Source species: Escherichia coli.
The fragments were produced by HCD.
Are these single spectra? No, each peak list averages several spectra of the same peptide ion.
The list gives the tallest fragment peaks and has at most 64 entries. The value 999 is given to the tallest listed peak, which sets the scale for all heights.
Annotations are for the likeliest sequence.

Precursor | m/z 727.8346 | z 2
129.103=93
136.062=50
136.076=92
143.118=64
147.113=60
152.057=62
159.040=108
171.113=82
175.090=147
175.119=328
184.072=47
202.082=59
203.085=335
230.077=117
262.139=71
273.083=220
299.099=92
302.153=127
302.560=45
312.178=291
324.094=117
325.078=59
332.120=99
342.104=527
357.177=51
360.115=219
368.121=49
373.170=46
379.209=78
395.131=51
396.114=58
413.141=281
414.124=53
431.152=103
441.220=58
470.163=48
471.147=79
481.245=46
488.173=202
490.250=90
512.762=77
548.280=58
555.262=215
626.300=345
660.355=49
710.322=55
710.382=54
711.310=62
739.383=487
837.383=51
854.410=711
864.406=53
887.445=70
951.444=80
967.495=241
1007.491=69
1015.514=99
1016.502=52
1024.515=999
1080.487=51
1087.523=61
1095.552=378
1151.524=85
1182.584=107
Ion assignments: y1 +R = 175.12; y2 +H = 312.18; y3 +E = 441.22; y4 +N = 555.26; y5 +A = 626.30; y6 +L = 739.38; y7 +D = 854.41; y8 +L = 967.50; y9 +G = 1024.52; y9++ = 512.76; y10 +A = 1095.55; y10++ = 548.28; y11 +S = 1182.58; b1 +(carb)-D = 159.04; b2 +N = 273.08; b3 +S = 360.12; b4 +A = 431.15; b5 +G = 488.17; y7-NH3 = 837.38; y9-NH3 = 1007.49; b3-H2O = 342.10; b4-H2O = 413.14; b4-NH3 = 414.12; b5-H2O = 470.16; b5-NH3 = 471.15; a3 = 332.12; int GL-CO = 143.12; int GL = 171.11; int NS-H2O = 184.07; int NS = 202.08; int AGLD = 357.18
Proposed peptides: {"(carb)-DNSAGLDLANEHR": "high, 99%"}
PTMs: carbamylation on the N-terminus; Monoisotopic mass: 1453.6546 Da; Share of listed intensity explained: 71%; Protein: Bifunctional protein PutA (putA, P09546); Location: 617-629; Residues the ladder does not order: none